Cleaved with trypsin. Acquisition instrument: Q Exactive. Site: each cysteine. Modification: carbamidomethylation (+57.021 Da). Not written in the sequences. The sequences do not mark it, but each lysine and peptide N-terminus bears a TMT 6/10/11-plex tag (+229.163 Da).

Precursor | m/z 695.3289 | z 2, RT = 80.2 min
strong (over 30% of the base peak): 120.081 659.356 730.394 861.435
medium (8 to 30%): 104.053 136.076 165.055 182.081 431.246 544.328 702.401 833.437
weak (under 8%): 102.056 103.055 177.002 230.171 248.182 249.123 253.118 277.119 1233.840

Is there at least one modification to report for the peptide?
No modification to report.

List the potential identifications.
SNIDAMFEAY
Assignment confidence: 99%

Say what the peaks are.
182.081: y1
253.118: y2
431.246: b2
544.328: b3
659.356: b4
730.394: b5
861.435: b6
702.401: a5
833.437: a6
249.123: internal FE-CO
277.119: internal FE
102.056: immonium E
104.053: immonium M
120.081: immonium F
136.076: immonium Y
230.171: tag ion

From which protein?
Keratin, type II cytoskeletal 8 (krt8, Q6NWF6), residues 158 to 167 (other genes whose proteins hold it: 2).

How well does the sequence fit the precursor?
The calculated m/z comes out at 695.3315, for an error of -3.8 ppm.